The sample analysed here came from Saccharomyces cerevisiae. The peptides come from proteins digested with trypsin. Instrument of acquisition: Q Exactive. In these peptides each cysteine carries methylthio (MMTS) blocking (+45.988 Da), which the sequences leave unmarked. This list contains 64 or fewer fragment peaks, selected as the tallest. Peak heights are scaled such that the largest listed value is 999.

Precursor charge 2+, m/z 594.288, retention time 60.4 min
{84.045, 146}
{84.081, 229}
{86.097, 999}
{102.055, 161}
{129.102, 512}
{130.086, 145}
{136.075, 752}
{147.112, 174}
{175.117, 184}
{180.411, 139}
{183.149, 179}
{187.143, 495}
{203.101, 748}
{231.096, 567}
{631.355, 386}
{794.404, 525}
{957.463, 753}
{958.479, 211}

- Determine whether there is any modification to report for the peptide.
  No reportable modification.

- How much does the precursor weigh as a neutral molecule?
  It is 1186.561 Da, since (m/z − 1.00728) × 2 gives that value.

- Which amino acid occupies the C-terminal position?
  R = arginine.

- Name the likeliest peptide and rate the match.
  1) TEYYSQLQR [0.99]

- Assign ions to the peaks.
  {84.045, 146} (immonium E-H2O)
{84.081, 229} (unassigned)
{86.097, 999} (immonium L/I)
{102.055, 161} (immonium E)
{129.102, 512} (unassigned)
{130.086, 145} (unassigned)
{136.075, 752} (immonium Y)
{147.112, 174} (unassigned)
{175.117, 184} (y1)
{180.411, 139} (unassigned)
{183.149, 179} (unassigned)
{187.143, 495} (unassigned)
{203.101, 748} (a2)
{231.096, 567} (b2)
{631.355, 386} (y5)
{794.404, 525} (y6)
{957.463, 753} (y7)
{958.479, 211} (unassigned)

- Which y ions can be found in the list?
  y1, y5, y6 and y7.

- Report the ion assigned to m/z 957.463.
  The peak at m/z 957.463 is y7: the last 7 residues (YYSQLQR), charge 1+.